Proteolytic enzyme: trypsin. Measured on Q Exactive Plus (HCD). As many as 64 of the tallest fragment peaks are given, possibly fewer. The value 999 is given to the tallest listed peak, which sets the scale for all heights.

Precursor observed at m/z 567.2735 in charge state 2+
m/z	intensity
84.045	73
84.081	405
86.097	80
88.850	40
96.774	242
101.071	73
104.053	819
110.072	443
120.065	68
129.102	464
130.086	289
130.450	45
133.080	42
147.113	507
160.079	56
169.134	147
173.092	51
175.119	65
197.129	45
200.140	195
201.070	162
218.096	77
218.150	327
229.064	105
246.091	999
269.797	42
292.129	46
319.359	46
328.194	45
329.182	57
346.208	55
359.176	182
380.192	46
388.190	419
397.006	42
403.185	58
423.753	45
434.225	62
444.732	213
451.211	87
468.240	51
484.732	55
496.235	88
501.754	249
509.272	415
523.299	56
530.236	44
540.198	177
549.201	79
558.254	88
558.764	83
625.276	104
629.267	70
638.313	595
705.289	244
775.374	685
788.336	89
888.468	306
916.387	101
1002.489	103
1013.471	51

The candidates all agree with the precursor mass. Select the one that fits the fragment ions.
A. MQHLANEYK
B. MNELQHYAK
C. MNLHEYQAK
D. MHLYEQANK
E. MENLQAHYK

Candidate C. A count of matched b and y ions gives 3 for A, 8 for B, 14 for C, 3 for D and 3 for E.

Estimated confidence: confident
Explained peaks: {"246.091": "b(2)", "104.053": "immonium M", "775.374": "y(6)", "638.313": "y(5)", "147.113": "y(1)", "129.102": "y(1)-18", "110.072": "immonium H", "388.190": "y(6)^2", "509.272": "y(4)", "84.081": "immonium K-17", "218.150": "y(2)", "130.086": "y(1)-17", "501.754": "y(8)^2", "444.732": "y(7)^2", "200.140": "y(2)-18", "359.176": "b(3)", "229.064": "b(2)-17", "625.276": "b(5)", "788.336": "b(6)", "496.235": "b(4)", "558.764": "p-17^2", "86.097": "immonium L/I", "218.096": "a(2)", "84.045": "immonium E-18", "101.071": "immonium Q", "329.182": "y(3)-17", "346.208": "y(3)", "468.240": "a(4)", "380.192": "int LHE", "292.129": "int YQ"}